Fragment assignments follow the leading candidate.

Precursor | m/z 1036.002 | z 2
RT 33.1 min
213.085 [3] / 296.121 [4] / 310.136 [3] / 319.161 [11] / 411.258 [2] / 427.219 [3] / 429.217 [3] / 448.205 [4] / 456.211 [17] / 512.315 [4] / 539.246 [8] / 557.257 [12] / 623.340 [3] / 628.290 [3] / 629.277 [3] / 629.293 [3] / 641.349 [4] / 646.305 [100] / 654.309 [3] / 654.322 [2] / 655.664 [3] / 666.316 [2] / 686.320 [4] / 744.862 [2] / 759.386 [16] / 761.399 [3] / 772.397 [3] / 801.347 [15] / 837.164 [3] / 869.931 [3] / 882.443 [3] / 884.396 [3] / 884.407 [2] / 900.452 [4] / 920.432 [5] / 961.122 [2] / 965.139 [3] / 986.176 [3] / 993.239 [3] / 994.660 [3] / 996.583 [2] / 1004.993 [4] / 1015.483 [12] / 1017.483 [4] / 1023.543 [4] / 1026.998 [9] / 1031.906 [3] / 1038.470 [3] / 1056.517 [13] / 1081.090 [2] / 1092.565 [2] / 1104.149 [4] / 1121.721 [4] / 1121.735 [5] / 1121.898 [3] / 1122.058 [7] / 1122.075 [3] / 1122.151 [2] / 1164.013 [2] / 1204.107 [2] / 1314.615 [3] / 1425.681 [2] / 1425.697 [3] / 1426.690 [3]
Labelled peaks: y(3)+ +QTA at 319.161, y(4)+ +E at 448.205, y(6)+ +PT at 646.305, y(7)+ +L at 759.386, y(10)+ +PEA at 1056.517, b(4)+ at 411.258, b(5)+ +T at 512.315, b(6)+ +E at 641.349, b(7)+ +M at 772.397, b(8)+ +Q at 900.452, b(9)+ +D at 1015.483, b(13)+ at 1425.697, y(6)-H2O+ at 628.290, y(6)-NH3+ at 629.277, b(6)-H2O+ at 623.340, b(8)-H2O+ at 882.443, p-H2O++ at 1026.998, int(PVTE) at 427.219, int(PTEQ) at 456.211, int(PTEQT) at 557.257, int(PVTEMQ) at 686.320, b(13)+ iso1 at 1426.690
Putative peptide: TIPVTEMQDPEALPTEQTA
Reliability: secure, 99%
Lower-ranked matches: nothing close
Modified residues: none | Theoretical neutral mass: 2069.9827 Da | Matched intensity: 61% | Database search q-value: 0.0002 | Protein match: Band 3 anion transport protein (Slc4a1, P04919) | Organism: Mus musculus | Measured neutral mass: 2069.989 Da | Order not shown by the fragments: T1-V4, P10-A12, P14-T15, Q17-A19

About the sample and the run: The material is from Mus musculus. Conditions of this sample: material: kidney; extract: endogenous peptide extract. Prep note: protease digestion skipped. Spectra from timsTOF HT.